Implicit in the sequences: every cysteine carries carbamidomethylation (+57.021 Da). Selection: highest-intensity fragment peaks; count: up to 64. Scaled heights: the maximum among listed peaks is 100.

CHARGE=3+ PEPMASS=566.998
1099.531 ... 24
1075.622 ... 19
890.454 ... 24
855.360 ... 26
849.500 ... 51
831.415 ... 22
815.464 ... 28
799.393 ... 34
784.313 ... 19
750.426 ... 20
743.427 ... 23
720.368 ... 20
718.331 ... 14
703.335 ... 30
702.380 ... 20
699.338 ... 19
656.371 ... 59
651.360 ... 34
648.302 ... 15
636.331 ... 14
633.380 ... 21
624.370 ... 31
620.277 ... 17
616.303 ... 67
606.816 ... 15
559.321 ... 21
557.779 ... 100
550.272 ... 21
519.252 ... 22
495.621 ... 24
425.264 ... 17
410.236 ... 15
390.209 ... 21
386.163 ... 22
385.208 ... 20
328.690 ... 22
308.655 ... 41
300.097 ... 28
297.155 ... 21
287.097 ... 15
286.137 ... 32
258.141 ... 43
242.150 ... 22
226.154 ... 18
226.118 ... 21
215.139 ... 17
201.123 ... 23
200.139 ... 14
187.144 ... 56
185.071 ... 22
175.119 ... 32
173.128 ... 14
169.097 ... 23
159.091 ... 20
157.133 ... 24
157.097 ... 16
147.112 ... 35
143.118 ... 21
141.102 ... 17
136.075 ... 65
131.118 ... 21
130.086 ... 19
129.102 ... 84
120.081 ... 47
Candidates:
- TLPQALPEPKPPVSPK, fairly confident
PTMs: none
Backbone bonds with an ion: 5 of 15
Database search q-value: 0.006
Precursor neutral mass: 1697.972 Da
Order not shown by the fragments: T1-L2, P3-L6, P7-E8, P9-K10, P11-P15
Fragment annotation: 129.102 (y1-H2O), 187.144 (a2), 147.112 (y1), 624.370 (b6), 495.621 (y14^3+), 1075.622 (b10), 130.086 (y1-NH3), 226.154 (y2-H2O), 425.264 (y8^2+), 215.139 (b2), 157.097 (y3-H2O^2+)

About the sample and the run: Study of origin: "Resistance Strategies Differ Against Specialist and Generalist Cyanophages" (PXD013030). Sample conditions: organism: Synechococcus; treatment: cyanophage infection. Peptides were generated by digestion with trypsin. MS instrument: Q Exactive | fragmentation: HCD.